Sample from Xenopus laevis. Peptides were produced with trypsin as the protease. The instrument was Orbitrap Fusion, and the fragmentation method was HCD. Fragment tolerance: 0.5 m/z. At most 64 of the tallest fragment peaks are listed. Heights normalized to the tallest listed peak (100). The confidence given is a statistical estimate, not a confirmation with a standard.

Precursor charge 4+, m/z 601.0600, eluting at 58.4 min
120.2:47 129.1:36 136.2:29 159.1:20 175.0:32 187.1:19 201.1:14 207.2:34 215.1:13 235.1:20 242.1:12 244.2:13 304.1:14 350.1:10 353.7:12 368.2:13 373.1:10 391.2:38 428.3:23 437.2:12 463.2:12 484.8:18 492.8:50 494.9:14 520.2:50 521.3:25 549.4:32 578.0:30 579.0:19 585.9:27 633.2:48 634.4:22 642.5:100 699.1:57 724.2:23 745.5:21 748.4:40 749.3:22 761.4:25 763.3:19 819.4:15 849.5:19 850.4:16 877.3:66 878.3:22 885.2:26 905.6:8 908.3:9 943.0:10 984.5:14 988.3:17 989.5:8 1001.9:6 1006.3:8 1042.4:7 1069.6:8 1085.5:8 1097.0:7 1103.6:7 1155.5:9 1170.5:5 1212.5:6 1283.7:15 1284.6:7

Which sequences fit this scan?
- KIRELESQIGELQEDLESER [99%]

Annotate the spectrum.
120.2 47 ?
129.1 36 ?
136.2 29 ?
159.1 20 ?
175.0 32 y1
187.1 19 ?
201.1 14 ?
207.2 34 ?
215.1 13 ?
235.1 20 ?
242.1 12 b2
244.2 13 ?
304.1 14 y2
350.1 10 ?
353.7 12 ?
368.2 13 ?
373.1 10 y3-H2O
391.2 38 y3
428.3 23 ?
437.2 12 ?
463.2 12 ?
484.8 18 ?
492.8 50 b8^2
494.9 14 ?
520.2 50 y4
521.3 25 ?
549.4 32 b9^2
578.0 30 b10^2
579.0 19 ?
585.9 27 ?
633.2 48 y5
634.4 22 y5 isotope
642.5 100 b11^2
699.1 57 b12^2
724.2 23 ?
745.5 21 ?
748.4 40 y6
749.3 22 y6 isotope
761.4 25 ?
763.3 19 b13^2
819.4 15 ?
849.5 19 ?
850.4 16 ?
877.3 66 y7
878.3 22 y7 isotope
885.2 26 b15^2
905.6 8 ?
908.3 9 ?
943.0 10 ?
984.5 14 b8
988.3 17 y8-NH3
989.5 8 y8-NH3 isotope
1001.9 6 ?
1006.3 8 b17^2
1042.4 7 ?
1069.6 8 a9
1085.5 8 ?
1097.0 7 ?
1103.6 7 ?
1155.5 9 ?
1170.5 5 ?
1212.5 6 ?
1283.7 15 b11
1284.6 7 b11 isotope

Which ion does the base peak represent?
The peak at m/z 642.5 is b11^2: the first 11 residues (KIRELESQIGE), charge 2+.

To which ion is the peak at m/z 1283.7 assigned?
m/z 1283.7 is due to b11, that is, the first 11 residues (KIRELESQIGE), charge 1+.